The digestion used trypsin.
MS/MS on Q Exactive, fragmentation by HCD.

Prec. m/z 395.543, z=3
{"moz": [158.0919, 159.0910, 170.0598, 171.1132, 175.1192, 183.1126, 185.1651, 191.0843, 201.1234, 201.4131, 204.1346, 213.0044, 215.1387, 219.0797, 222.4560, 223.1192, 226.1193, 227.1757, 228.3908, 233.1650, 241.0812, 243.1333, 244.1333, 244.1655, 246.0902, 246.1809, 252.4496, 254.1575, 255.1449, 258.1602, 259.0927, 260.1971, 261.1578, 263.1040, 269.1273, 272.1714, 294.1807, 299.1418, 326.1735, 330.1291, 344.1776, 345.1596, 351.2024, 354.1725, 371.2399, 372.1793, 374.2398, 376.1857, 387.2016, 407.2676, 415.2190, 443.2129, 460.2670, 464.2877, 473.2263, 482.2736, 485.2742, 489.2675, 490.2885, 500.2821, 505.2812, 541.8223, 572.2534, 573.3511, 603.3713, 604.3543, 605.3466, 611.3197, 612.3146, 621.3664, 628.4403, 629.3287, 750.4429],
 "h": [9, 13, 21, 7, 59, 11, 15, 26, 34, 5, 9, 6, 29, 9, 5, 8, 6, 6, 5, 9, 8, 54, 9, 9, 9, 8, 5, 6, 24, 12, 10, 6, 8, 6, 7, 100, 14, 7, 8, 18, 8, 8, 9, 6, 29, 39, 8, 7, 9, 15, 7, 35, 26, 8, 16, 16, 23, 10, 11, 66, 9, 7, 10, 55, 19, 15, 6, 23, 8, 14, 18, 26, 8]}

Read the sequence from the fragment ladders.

Taking the precursor at m/z 395.543 with its charge of 3+, we get a neutral mass of 1183.607 Da.

Start at 19.018 (water plus a proton) and follow the y series from the C-terminus:
y1 175.1192: +156.1014 = R
y2 272.1714: +97.0522 = P
y3 371.2399: +99.0685 = V
y4 500.2821: +129.0422 = E
y5 629.3287: +129.0466 = E
From the last y ion to the whole peptide (MH+): 555.29 = a gap, not read here

b ions: N-terminus first, starting mass one proton (1.007):
b2 243.1333: +242.1260 = tentatively E + L/I, or K + N, order unknown
b3 372.1793: +129.0460 = E
b4 443.2129: +71.0336 = A

The complement of y 629.3287 lies 113.08 from b 443.2129: L/I

These singly charged ions give only part of the sequence: [242.1260 Da]EALEEVPR. L is written for L/I.

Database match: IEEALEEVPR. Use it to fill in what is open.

IE weighs 242.127, for the gap of 242.1260.
Calculated mass 1183.608 Da; observed 1183.607 Da.

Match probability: 0.99
Peak assignments: 158.0919 (y1-17), 175.1192 (y1), 215.1387 (a2), 241.0812 (int. EE-18), 243.1333 (b2), 255.1449 (y2-17), 259.0927 (int. EE), 272.1714 (y2), 326.1735 (int. EVP), 330.1291 (int. EEA), 344.1776 (a3), 371.2399 (y3), 372.1793 (b3), 415.2190 (a4), 443.2129 (b4), 482.2736 (y4-18), 500.2821 (y4), 611.3197 (y5-18), 629.3287 (y5)